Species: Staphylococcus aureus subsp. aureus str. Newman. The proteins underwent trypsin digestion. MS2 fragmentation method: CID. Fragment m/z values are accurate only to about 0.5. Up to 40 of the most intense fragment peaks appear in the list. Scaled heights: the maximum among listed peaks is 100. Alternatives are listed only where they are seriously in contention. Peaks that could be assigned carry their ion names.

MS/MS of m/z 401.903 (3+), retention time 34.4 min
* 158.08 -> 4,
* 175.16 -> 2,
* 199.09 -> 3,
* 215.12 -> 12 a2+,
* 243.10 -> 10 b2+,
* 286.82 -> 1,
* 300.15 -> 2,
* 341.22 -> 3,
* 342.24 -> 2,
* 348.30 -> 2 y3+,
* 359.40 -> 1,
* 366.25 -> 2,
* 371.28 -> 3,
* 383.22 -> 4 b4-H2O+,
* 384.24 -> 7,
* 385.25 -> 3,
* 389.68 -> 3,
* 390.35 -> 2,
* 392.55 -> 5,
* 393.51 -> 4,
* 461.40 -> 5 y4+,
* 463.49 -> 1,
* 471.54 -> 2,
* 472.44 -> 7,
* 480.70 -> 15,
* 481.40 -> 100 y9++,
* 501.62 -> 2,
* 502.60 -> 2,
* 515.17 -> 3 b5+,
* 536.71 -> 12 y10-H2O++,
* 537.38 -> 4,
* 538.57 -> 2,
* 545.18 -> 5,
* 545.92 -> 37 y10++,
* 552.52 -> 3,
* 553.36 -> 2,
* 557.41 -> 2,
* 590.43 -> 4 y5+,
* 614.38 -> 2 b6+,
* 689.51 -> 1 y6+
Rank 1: LEGTNVELGK[Label:13C(6)15N(2)]K[Label:13C(6)15N(2)] (prob. 99%)
Modified residues: a heavy SILAC label on K10 and a heavy SILAC label on K11 | Calculated mass: 1202.6842 Da | Source protein: Succinate--CoA ligase [ADP-forming] subunit beta (sucC, A6QGE5) | Taxon: Staphylococcus aureus | Measured neutral mass: 1202.687 Da | Residues whose order the peaks leave open: G3-N5, G9-K11